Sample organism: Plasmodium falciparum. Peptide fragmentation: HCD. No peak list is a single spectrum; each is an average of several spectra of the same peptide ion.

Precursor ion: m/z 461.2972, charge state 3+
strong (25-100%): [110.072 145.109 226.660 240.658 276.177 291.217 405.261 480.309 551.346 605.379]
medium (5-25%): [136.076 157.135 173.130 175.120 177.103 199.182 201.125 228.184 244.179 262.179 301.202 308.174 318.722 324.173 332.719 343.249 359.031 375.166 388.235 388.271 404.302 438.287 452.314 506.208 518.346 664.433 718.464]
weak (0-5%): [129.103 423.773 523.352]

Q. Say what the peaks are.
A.
* 110.072 = imm. H
* 145.109 = tag ion
* 173.130 = internal IS-28
* 201.125 = internal IS
* 240.658 = b3^2
* 244.179 = b1
* 276.177 = b4^2
* 291.217 = y1
* 308.174 = internal VHA
* 332.719 = b5^2
* 343.249 = b2
* 388.235 = y2-17
* 405.261 = y2
* 423.773 = b7-18^2
* 452.314 = a3
* 480.309 = b3
* 518.346 = y3
* 523.352 = a4
* 551.346 = b4
* 605.379 = y4
* 664.433 = b5
* 718.464 = y5

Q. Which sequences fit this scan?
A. (+144.10)-VVHALISLNK(+144.10) [99%]

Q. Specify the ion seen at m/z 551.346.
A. The ion b4 accounts for m/z 551.346: the first 4 residues (VVHA), charge 1+.

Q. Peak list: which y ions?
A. y1, y2, y3, y4 and y5.